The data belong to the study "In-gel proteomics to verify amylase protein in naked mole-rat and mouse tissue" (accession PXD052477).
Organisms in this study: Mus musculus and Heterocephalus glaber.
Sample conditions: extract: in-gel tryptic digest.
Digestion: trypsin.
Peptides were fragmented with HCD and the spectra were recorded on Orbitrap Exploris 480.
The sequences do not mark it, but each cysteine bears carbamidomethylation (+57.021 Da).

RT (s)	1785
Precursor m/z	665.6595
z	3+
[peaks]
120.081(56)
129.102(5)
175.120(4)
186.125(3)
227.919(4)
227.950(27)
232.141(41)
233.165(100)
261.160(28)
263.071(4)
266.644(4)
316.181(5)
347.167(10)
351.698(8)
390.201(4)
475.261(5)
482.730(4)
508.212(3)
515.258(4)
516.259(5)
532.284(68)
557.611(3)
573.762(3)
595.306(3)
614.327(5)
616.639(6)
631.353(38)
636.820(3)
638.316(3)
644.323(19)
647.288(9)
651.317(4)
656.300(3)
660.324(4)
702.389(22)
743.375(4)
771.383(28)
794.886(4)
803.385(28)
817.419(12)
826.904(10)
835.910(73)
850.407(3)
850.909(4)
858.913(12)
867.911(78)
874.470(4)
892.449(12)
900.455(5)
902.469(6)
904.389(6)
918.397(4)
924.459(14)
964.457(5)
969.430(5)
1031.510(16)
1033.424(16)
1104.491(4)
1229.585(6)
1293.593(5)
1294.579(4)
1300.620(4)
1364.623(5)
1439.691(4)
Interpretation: FIEGAREVEM[Oxidation]DAVGKDGR 0.99
Modifications: oxidation on M10 | Elemental formula: C83H135N25O30S | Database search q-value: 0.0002
Peaks accounted for: 175.12 (y1 +R), 232.14 (y2 +G), 347.17 (y3 +D), 475.26 (y4 +K), 532.28 (y5 +G), 266.64 (y5++), 631.35 (y6 +V), 316.18 (y6++), 702.39 (y7 +A), 351.70 (y7++), 817.42 (y8 +D), 964.46 (y9 +M[Oxidation]), 482.73 (y9++), 803.39 (y15++), 867.91 (y16++ +E), 924.46 (y17++ +I), 616.64 (y17+++), 261.16 (b2 +FI), 390.20 (b3 +E), 902.47 (b8), 1031.51 (b9 +E), 516.26 (b9++), 1293.59 (b11 +M[Oxidation]D), 647.29 (b11++), 1364.62 (b12 +A), 515.26 (y5-NH3), 614.33 (y6-NH3), 900.46 (y9-CH4SO), 771.38 (y15-CH4SO++), 794.89 (y15-NH3++), 835.91 (y16-CH4SO++), 858.91 (y16-H2O++), 892.45 (y17-CH4SO++), 1229.59 (b11-CH4SO), 1300.62 (b12-CH4SO), 233.17 (a2), 644.32 (prec-CH4SO+++), 186.13 (internal-GK), 263.07 (internal-M[Oxidation]D), 120.08 (F immonium)